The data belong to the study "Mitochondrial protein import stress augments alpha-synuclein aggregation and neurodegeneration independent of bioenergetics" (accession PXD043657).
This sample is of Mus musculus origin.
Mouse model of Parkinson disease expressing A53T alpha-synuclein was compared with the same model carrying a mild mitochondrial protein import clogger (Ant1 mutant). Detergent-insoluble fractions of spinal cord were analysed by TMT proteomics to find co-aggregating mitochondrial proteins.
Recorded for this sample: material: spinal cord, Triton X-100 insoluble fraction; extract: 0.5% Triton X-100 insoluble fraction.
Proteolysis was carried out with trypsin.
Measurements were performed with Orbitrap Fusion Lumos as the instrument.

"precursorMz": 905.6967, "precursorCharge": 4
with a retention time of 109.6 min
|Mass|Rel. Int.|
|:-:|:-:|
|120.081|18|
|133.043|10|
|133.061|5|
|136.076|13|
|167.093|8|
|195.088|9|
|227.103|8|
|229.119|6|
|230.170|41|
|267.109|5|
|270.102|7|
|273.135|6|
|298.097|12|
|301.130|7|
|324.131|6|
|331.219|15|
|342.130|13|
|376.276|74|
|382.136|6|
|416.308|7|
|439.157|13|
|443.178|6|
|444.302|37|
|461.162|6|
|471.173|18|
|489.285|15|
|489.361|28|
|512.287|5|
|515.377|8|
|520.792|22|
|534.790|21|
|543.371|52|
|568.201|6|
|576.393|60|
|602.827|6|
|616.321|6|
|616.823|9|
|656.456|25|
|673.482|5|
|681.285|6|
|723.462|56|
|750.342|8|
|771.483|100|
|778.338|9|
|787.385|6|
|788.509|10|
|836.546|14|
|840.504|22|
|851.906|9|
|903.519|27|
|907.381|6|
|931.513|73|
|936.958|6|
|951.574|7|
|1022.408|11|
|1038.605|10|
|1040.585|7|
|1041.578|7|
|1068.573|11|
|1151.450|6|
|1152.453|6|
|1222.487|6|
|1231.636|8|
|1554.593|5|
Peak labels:
m/z 376.276: y1
m/z 489.361: y2
m/z 576.393: y3
m/z 723.462: y4
m/z 836.546: y5
m/z 951.574: y6
m/z 1038.605: y7
m/z 331.219: b1
m/z 444.302: b2
m/z 543.371: b3
m/z 656.456: b4
m/z 771.483: b5
m/z 931.513: b6
m/z 1068.573: b7
m/z 534.790: b7++
m/z 1231.636: b8
m/z 616.321: b8++
m/z 416.308: a2
m/z 515.377: a3
m/z 903.519: a6
m/z 1040.585: a7
m/z 167.093: GH-CO internal
m/z 195.088: GH internal
m/z 227.103: PE internal
m/z 229.119: LD internal
m/z 267.109: HE internal
m/z 270.102: C[+57.0215]H-CO internal
m/z 273.135: HY-CO internal
m/z 298.097: C[+57.0215]H internal
m/z 301.130: HY internal
m/z 324.131: GHE internal
m/z 342.130: PED internal
m/z 382.136: HED internal
m/z 439.157: GHED internal
m/z 461.162: C[+57.0215]HY internal
m/z 471.173: PEDE internal
m/z 120.081: Imm-F
m/z 133.043: Imm-C(cam)
m/z 136.076: Imm-Y
m/z 230.170: cleaved tag
m/z 616.823: b8++ iso1
Proposed peptide: [+229.1629]-TLVLDC[+57.0215]HYPEDEIGHEDEAESDIFSIK[+229.1629] 99%
Mods: a TMT 6/10/11-plex tag on the N-terminus, carbamidomethylation on C6 and a TMT 6/10/11-plex tag on K27
Molecular formula: C153[13C]8H245N35[15N]2O55S
Calculated monoisotopic mass: 3618.7442 Da
Bonds covered: 15 of 26
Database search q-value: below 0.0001
Neutral mass: 3618.758 Da